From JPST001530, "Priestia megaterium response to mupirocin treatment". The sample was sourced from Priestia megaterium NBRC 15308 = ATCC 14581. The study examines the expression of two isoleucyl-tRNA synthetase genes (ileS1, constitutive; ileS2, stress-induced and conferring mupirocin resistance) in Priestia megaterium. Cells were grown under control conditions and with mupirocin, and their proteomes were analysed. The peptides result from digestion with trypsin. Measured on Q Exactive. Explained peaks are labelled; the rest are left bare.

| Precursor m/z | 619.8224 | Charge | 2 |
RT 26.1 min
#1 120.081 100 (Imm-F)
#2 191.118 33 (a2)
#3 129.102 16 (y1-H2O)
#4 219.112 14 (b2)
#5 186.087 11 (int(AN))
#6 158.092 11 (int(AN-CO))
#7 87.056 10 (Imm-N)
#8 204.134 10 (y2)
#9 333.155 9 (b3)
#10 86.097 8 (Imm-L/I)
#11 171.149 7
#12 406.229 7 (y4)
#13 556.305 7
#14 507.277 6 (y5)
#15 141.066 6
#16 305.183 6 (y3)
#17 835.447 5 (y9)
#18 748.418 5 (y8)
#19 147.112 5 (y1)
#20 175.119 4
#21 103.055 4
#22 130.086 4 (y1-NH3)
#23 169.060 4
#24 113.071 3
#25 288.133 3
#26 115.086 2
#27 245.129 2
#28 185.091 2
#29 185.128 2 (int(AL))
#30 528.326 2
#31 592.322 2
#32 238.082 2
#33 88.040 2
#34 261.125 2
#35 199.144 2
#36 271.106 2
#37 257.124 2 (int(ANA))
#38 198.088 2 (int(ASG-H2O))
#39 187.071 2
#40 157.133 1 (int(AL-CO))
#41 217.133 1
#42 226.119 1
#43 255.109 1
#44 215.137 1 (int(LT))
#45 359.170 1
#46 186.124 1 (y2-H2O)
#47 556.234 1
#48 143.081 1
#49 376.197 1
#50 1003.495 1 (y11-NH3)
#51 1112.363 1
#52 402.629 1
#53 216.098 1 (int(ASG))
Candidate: FANASGALTTTGK, near certain
Modified residues: none | Error: -0.0 ppm | Intensity explained: 80% | Cleavages seen: 9 of 12 | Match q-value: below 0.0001 | Protein match: PfkB carbohydrate kinase family protein (BG04_3460, A0A0B6AK37) | Taxon: Priestia megaterium | Observed mass: 1237.630 Da | Order not fixed by the main ion series: F1-A2, G6-L8